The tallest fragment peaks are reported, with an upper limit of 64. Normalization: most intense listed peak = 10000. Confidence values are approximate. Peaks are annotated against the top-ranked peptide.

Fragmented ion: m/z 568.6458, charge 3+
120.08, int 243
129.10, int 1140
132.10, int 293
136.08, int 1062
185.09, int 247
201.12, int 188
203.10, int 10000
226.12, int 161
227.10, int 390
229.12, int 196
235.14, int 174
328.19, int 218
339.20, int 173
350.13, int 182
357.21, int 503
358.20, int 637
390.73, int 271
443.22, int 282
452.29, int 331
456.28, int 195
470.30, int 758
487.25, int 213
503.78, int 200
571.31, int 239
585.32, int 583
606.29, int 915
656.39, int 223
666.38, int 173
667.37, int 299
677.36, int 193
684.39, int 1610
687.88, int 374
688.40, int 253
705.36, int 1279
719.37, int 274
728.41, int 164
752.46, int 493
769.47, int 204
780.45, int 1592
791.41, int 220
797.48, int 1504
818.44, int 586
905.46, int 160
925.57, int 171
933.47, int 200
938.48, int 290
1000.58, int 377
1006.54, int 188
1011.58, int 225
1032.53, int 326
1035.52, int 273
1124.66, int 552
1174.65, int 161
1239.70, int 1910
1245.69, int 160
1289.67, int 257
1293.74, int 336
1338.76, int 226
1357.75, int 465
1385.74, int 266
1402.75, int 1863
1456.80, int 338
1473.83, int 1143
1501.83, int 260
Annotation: 136.08 (immonium Y); 185.09 (y2-H2O); 201.12 (a2); 203.10 (y2); 229.12 (b2); 339.20 (b3-H2O); 350.13 (ADY internal); 357.21 (b3); 390.73 (b7-NH3^2+); 443.22 (KQAD internal); 452.29 (b4-H2O); 456.28 (KIDV internal); 470.30 (b4); 585.32 (b5); 666.38 (b6-H2O); 667.37 (b6-NH3); 684.39 (b6); 780.45 (b7-NH3); 797.48 (b7); 925.57 (b8); 1124.66 (b10); 1239.70 (b11); 1385.74 (b12-NH3); 1402.75 (b12); 1473.83 (a13); 1501.83 (b13)
Sequence: LDKIDVIKQADYVPS
Posterior probability: 99%
Alternative assignments: nothing close
PTMs: none
Elemental formula: C77H126N18O25
Matched intensity: 67%
Protein's organism: Homo sapiens
Neutral mass: 1702.916 Da

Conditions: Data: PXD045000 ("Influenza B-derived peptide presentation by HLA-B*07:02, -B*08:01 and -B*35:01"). Derived from Homo sapiens. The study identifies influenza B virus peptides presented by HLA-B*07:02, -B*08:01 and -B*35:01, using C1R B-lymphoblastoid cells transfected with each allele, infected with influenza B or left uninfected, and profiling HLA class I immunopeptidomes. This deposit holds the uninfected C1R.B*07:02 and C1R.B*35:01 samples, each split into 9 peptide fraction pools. Experimental condition: strain: C1R.B*07:02; material: B-lymphoblastoid cells; genotype: transfected with HLA-B*07:02; treatment: uninfected; extract: HLA class I peptides immunopurified with W6/32 antibody; fraction: pool 7. Undigested sample; no protease applied. Which instrument? Q Exactive.